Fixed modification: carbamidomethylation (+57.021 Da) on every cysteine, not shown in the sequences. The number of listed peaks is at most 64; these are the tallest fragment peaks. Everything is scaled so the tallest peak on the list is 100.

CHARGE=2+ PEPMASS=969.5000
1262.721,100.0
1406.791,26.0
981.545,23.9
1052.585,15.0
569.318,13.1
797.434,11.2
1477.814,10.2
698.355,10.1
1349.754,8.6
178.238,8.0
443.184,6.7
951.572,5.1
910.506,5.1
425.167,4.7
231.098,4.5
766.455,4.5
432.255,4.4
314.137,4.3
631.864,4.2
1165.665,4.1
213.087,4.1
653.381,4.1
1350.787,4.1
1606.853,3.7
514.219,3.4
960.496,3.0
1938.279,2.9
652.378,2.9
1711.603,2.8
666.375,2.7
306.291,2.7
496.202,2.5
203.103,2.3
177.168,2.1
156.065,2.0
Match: ETTEAGSPLAALVEHGISR (0.99)
Modifications: none
Chemical formula: C82H136N24O30
Calculated mass: 1936.9854 Da
Error: +0.0 ppm
Intensity explained: 85%
Bonds covered: 14 of 18
Taxon: Trichoplusia ni
Neutral mass: 1936.985 Da
Order taken from the database: E1-T2, G16-R19
Fragment ions: 203.103 is a2; 213.087 is b2-H2O; 231.098 is b2; 314.137 is b3-H2O; 432.255 is y4; 443.184 is b4-H2O; 514.219 is b5-H2O; 569.318 is y5; 631.864 is y12 2+; 666.375 is y13-H2O 2+; 698.355 is y6; 797.434 is y7; 910.506 is y8; 960.496 is parent-H2O 2+; 981.545 is y9; 1052.585 is y10; 1165.665 is y11; 1262.721 is y12; 1349.754 is y13; 1406.791 is y14; 1477.814 is y15; 1606.853 is y16

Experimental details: Organisms in this study: Spodoptera frugiperda and Trichoplusia ni. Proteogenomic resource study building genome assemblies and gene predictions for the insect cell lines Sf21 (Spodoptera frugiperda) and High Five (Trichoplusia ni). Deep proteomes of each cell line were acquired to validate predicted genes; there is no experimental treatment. Sample conditions: strain: High Five; material: cells; extract: tryptic peptides, high pH reversed-phase prefractionated; method: MaxQuant Andromeda peak list, HCD FTMS. Protease for the digest: trypsin. Charge deconvolution was applied to those fragments whose charge was readable.